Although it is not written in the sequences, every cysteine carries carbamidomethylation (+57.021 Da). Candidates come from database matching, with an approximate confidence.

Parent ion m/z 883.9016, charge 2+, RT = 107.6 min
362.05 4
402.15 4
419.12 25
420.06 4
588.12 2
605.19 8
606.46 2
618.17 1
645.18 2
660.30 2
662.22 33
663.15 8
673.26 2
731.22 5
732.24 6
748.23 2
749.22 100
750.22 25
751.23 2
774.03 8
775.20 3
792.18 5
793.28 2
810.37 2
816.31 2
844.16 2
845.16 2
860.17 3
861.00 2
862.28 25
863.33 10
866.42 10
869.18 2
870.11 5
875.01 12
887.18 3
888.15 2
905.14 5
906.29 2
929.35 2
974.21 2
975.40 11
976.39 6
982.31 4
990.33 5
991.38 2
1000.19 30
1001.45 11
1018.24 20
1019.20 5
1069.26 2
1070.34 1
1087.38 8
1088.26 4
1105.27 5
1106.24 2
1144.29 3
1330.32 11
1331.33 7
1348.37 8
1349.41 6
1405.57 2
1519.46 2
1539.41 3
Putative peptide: NVNMM(ox)EVAIDEACVR
ID confidence: possible
Other possibilities: NVNM(ox)MEVAIDEACVR [unlikely]
Explained peaks under the best match:
362.05 4 n/a
402.15 4 n/a
419.12 25 n/a
420.06 4 n/a
588.12 2 b5-18
605.19 8 n/a
606.46 2 n/a
618.17 1 n/a
645.18 2 n/a
660.30 2 n/a
662.22 33 n/a
663.15 8 n/a
673.26 2 n/a
731.22 5 y6-18
732.24 6 y6-17
748.23 2 n/a
749.22 100 y6
750.22 25 y6 13C
751.23 2 n/a
774.03 8 n/a
775.20 3 n/a
792.18 5 n/a
793.28 2 n/a
810.37 2 n/a
816.31 2 n/a
844.16 2 y7-18
845.16 2 n/a
860.17 3 n/a
861.00 2 n/a
862.28 25 y7
863.33 10 y7 13C
866.42 10 n/a
869.18 2 n/a
870.11 5 n/a
875.01 12 prec-18(2+)
887.18 3 b8-18
888.15 2 n/a
905.14 5 b8
906.29 2 b8 13C
929.35 2 n/a
974.21 2 n/a
975.40 11 n/a
976.39 6 n/a
982.31 4 n/a
990.33 5 a9
991.38 2 n/a
1000.19 30 b9-18
1001.45 11 b9-17
1018.24 20 b9
1019.20 5 b9 13C
1069.26 2 n/a
1070.34 1 n/a
1087.38 8 n/a
1088.26 4 n/a
1105.27 5 a10
1106.24 2 n/a
1144.29 3 y10-17
1330.32 11 n/a
1331.33 7 n/a
1348.37 8 n/a
1349.41 6 n/a
1405.57 2 n/a
1519.46 2 n/a
1539.41 3 n/a

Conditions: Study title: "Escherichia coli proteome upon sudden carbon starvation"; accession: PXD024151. The biological material was derived from Escherichia coli. The sample: material: cells. Protease used: trypsin. Fragmentation by CID; spectra measured on LTQ Orbitrap Elite. Fragments were measured at unit resolution, so match them within 0.5 m/z.